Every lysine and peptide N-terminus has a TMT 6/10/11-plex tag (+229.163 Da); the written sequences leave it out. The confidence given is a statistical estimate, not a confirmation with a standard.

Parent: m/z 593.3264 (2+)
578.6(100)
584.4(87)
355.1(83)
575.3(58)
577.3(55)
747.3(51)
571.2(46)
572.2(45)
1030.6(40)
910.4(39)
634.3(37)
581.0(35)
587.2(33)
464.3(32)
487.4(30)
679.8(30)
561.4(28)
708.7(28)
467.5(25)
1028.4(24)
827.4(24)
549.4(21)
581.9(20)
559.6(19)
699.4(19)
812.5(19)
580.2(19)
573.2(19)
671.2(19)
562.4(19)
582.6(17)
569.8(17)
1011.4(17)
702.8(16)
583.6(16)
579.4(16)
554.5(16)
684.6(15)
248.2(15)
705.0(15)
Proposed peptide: EQFLYTR (prob. 0.98)
Mods: only the fixed ones
Molecular formula: C52[13C]4H85N12[15N]O15
Bonds covered: 6 of 6
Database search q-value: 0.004
Protein match: Mitochondrial inner membrane m-AAA protease component AFG3L1 (Afg3l1, Q920A7)
Ion assignments:
578.6(100) ?
584.4(87) p-H2O++
355.1(83) ?
575.3(58) ?
577.3(55) ?
747.3(51) b4
571.2(46) ?
572.2(45) ?
1030.6(40) ?
910.4(39) b5
634.3(37) b3
581.0(35) ?
587.2(33) ?
464.3(32) ?
487.4(30) b2
679.8(30) ?
561.4(28) ?
708.7(28) ?
467.5(25) ?
1028.4(24) ?
827.4(24) y6
549.4(21) ?
581.9(20) ?
559.6(19) ?
699.4(19) y5
812.5(19) ?
580.2(19) ?
573.2(19) ?
671.2(19) ?
562.4(19) ?
582.6(17) ?
569.8(17) ?
1011.4(17) b6
702.8(16) ?
583.6(16) ?
579.4(16) ?
554.5(16) ?
684.6(15) ?
248.2(15) ?
705.0(15) ?

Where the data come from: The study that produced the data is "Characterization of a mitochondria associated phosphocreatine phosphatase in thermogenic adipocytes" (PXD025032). Species: Mus musculus. The enzyme used for digestion was trypsin. MS instrument: Orbitrap Fusion Lumos | fragmentation: CID. Low-resolution MS/MS; allow 0.5 m/z on fragment masses.